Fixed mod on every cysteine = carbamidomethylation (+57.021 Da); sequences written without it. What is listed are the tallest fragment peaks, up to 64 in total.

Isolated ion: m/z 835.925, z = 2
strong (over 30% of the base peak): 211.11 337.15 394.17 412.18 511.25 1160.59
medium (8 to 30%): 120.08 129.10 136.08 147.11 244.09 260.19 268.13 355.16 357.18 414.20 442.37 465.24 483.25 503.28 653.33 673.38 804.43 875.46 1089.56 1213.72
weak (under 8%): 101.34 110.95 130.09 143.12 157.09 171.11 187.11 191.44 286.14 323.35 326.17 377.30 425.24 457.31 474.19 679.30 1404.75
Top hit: LN[Ammonia-loss]GSGVADVAMGINEIK (prob. 75%); else none of these (prob. 25%)
Fragment annotation:
129.10 → y1-H2O+
130.09 → y1-NH3+
143.12 → internal VA-CO
147.11 → y1+
157.09 → internal GV
171.11 → internal VA
211.11 → b2+
244.09 → internal NE
260.19 → y2+
268.13 → b3+
286.14 → internal VAD
337.15 → b4-H2O+
355.16 → b4+
357.18 → internal INE
394.17 → b5-H2O+
412.18 → b5+
414.20 → internal GINE
483.25 → a6+
503.28 → y4+
511.25 → b6+
673.38 → y6+
679.30 → b8-H2O+
804.43 → y7+
875.46 → y8+
1089.56 → y10+
1160.59 → y11+

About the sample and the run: Experimental condition: material: cell pellet. Enzyme: trypsin. Acquisition was done on Q Exactive.